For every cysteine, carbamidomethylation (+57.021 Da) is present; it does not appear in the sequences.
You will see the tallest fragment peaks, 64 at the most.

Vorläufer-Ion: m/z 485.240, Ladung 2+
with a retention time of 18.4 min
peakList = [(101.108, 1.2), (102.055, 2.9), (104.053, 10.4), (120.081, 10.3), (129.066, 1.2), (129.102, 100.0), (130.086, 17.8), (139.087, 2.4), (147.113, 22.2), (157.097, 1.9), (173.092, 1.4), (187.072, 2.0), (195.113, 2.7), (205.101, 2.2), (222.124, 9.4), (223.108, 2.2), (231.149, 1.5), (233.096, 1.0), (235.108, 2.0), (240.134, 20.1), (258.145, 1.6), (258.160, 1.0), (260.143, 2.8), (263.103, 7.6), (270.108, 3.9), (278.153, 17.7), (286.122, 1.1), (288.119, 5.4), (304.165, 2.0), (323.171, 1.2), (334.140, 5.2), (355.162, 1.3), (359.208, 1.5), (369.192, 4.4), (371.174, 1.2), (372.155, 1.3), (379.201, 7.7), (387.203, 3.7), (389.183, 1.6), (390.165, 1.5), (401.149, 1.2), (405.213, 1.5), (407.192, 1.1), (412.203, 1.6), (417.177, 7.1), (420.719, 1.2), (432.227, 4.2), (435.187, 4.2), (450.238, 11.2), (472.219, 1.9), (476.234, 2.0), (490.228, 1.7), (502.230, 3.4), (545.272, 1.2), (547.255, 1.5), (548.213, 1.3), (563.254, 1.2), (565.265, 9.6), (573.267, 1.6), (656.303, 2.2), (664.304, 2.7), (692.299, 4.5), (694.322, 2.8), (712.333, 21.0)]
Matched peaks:
K immonium: 101.108
a1: 102.055
M immonium: 104.053
F immonium: 120.081
y1-H2O: 129.102
y1-NH3: 130.086
y1: 147.113
AT internal: 173.092
DA internal: 187.072
TM-CO internal: 205.101
TM internal: 233.096
FD-CO internal: 235.108
b2-H2O: 240.134
b2: 258.145
y2-H2O: 260.143
FD internal: 263.103
DAT-H2O internal: 270.108
y2: 278.153
DAT internal: 288.119
FDA internal: 334.140
y3: 379.201
b3-H2O: 387.203
b3: 405.213
y7-NH3 2+: 412.203
y7 2+: 420.719
y4-H2O: 432.227
FDAT internal: 435.187
y4: 450.238
p-H2O 2+: 476.234
b4-H2O: 502.230
y5-H2O: 547.255
y5: 565.265
b5-H2O: 573.267
y6-H2O: 694.322
y6: 712.333
Interpretation: EKFDATMK (confidence 0.99)
Modifications: none
Chemical formula: C42H68N10O14S
Calculated mass: 968.4637 Da
Share of listed intensity explained: 83%
Cleavages seen: 7 of 7
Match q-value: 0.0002
Protein match: Carnitine O-palmitoyltransferase 2, mitochondrial (Cpt2, P52825)
Species: Mus musculus
Measured neutral mass: 968.465 Da
Residues whose order the peaks leave open: none

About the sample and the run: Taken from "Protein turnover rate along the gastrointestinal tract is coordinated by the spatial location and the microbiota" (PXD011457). The biological source of the sample is Mus musculus. Sample conditions: fraction: SAX fraction pH 11. The digestion used trypsin. Precursors were fragmented using HCD.